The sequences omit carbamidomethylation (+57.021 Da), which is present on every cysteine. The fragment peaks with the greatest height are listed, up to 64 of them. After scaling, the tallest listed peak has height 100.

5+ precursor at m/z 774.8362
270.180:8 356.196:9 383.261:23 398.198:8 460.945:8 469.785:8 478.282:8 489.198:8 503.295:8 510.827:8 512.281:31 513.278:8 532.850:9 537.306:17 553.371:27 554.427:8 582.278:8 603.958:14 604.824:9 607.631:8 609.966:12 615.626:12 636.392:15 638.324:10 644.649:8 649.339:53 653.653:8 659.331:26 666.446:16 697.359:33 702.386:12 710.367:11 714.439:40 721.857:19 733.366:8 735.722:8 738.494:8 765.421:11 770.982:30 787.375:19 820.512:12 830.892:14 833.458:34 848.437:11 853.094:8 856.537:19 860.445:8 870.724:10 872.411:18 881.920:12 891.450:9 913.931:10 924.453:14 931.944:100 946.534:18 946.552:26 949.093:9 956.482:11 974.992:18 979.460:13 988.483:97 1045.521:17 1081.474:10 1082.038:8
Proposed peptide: ASGRLGTRAM[+15.9949]VYYMSTTIIAAVLGVILVLAIHPGNPK
Estimated probability: 85%
Not ruled out: ASGRLGTRAMVYYM[+15.9949]STTIIAAVLGVILVLAIHPGNPK, 5%
These differ only in where the modification sits.
Calculated monoisotopic mass: 3869.1423 Da | Matched intensity: 52% | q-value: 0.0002 | Order taken from the database: A1-Y13, I19-A21, G24-V25, I26-V28, A30-I31, P33-K37
What each peak is under the best match: internal VLG (270.180), internal LGVI (383.261), y4-NH3 (398.198), y5 (512.281), y12++ (636.392), y6 (649.339), b18+++ (659.331), y14++ (714.439), b13++ (721.857), y15++ (770.982), b14++ (787.375), y16++ (820.512), b15++ (830.892), y8 (833.458), b16-H2O++ (872.411), b17++ (931.944), y9 (946.552), b18++ (988.483)

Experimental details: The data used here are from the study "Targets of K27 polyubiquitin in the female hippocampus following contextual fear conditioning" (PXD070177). Species sampled: Rattus norvegicus. Sample details: strain: Sprague-Dawley; material: dorsal hippocampus CA1; extract: K27 polyubiquitin immunoprecipitation; sex: female. The proteins had been digested by trypsin. Data were collected on Bruker Daltonics timsTOF series.